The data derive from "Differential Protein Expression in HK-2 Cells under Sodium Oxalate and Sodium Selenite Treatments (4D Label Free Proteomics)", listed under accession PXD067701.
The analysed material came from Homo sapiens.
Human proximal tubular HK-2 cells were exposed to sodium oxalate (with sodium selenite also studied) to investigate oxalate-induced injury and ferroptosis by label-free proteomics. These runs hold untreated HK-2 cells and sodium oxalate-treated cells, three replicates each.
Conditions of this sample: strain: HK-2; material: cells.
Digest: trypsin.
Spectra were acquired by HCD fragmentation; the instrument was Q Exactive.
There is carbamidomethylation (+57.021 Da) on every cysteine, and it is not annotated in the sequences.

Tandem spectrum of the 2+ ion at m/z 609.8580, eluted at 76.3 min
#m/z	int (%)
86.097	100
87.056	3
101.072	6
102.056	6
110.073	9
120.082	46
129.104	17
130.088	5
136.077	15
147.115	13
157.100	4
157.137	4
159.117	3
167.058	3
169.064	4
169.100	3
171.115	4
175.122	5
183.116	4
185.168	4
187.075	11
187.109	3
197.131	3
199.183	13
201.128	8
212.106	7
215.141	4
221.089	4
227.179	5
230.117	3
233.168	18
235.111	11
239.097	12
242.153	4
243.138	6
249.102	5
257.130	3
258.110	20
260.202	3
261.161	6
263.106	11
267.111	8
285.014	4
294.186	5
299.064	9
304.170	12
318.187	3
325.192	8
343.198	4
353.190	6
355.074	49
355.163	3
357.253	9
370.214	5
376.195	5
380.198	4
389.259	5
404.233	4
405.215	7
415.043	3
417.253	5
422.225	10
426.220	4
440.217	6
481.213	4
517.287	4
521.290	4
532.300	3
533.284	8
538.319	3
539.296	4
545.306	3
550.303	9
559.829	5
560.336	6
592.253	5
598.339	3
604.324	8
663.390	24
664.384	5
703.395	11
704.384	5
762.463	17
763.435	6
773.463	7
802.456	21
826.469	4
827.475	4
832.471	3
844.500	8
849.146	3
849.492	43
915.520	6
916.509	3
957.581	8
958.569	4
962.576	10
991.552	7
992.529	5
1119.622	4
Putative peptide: VGFIVVSCPLK (95%)
Formula: C57H95N13O14S
Calculated mass: 1217.6842 Da
Precursor error: +14.1 ppm
Intensity explained: 31%
Cleavages seen: 10 of 10
Taxon: Homo sapiens
Measured neutral mass: 1217.701 Da
Termini: one end was not made by the enzyme
Order not fixed by the main ion series: none
Annotation: 86.10 [immonium L/I], 120.08 [immonium F], 129.10 [a2], 130.09 [y1-NH3], 147.12 [y1], 157.10 [b2], 260.20 [y2], 304.17 [b3], 318.19 [int GFI], 343.20 [y6-H2O²⁺], 357.25 [y3], 389.26 [a4], 417.25 [b4], 517.29 [y4], 604.32 [y5], 703.40 [y6], 802.46 [y7], 1119.62 [y10]